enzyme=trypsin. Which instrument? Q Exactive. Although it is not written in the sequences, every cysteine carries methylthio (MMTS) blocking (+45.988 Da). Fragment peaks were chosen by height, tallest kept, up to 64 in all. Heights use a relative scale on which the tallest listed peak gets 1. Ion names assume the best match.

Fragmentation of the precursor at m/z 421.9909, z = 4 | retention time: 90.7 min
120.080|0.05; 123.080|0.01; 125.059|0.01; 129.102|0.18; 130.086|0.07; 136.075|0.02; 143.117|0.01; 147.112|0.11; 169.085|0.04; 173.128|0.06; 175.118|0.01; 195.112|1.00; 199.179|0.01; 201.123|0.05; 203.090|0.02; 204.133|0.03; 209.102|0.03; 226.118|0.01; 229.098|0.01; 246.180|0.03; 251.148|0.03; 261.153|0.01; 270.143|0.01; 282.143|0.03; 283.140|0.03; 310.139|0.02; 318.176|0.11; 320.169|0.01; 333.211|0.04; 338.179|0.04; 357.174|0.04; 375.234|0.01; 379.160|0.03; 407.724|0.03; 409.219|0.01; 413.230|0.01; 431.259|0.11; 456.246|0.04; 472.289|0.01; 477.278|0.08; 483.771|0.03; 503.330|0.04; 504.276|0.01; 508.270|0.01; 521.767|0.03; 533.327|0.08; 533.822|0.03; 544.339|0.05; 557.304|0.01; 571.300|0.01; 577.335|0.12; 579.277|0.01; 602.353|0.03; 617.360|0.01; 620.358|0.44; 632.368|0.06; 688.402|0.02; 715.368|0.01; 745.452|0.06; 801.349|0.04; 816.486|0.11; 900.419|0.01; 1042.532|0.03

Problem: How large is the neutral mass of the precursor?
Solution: 1683.934 Da, found by subtracting 1.00728 from the m/z and multiplying the difference by 4.

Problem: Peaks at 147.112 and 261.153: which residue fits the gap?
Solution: The interval measures 114.041 and matches asparagine (N), residue mass 114.043.

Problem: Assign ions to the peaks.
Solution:
147.112  y1+ +K
261.153  y2+ +N
318.176  y3+ +G
431.259  y4+ +I
544.339  y5+ +L
715.368  b6+
407.724  b7++ +V
456.246  b8++ +P
1042.532  b9+ +M
521.767  b9++
571.300  b10++ +V
129.102  y1-H2O+
130.086  y1-NH3+
477.278  y9-NH3++

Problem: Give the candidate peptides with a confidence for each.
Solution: IKDSDRVPMVLIGNK
Estimated confidence: 99%
Apparently also in the isolation window: LSLHALESLRK, 3+, precursor 422.92. Ions: b2+ 201.123, y4+ 503.330, y5+ 632.368, y6+ 745.452, y7+ 816.486